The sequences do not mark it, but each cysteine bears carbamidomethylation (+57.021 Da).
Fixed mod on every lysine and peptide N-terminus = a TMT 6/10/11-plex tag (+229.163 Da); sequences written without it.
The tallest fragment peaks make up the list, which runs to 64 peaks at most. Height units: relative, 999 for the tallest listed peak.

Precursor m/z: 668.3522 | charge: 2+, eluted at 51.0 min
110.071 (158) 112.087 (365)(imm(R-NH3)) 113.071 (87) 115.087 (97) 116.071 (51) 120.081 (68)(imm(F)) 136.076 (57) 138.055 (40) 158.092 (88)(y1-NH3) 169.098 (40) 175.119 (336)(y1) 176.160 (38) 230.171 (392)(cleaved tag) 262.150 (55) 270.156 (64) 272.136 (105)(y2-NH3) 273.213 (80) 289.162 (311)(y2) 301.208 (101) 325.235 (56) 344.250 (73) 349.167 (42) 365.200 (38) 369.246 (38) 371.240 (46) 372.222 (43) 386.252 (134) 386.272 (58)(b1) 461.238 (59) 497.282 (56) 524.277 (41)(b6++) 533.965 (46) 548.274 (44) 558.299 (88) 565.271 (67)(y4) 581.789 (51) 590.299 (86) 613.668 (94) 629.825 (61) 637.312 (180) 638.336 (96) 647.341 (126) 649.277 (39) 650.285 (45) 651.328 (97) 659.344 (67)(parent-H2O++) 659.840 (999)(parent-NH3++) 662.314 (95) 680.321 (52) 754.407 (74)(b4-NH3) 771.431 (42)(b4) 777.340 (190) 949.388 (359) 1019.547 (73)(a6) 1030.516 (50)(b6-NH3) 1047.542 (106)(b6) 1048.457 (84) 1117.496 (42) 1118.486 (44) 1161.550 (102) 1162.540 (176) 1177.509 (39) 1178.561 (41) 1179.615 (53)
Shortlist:
- RQQEFENR (confidence 99%)
Modifications: only the fixed ones
Chemical formula: C53[13C]4H91N18[15N]O18
Error: +0.3 ppm
Share of listed intensity explained: 46%
Bonds covered: 4 of 7
Order not fixed by the main ion series: Q2-E4, F5-E6

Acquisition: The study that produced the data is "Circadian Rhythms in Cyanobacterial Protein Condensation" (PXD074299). The analysed material came from Synechococcus elongatus PCC 7942 = FACHB-805. The protein sample was treated with trypsin for digestion. Fragmentation: HCD; instrument: Orbitrap Fusion Lumos.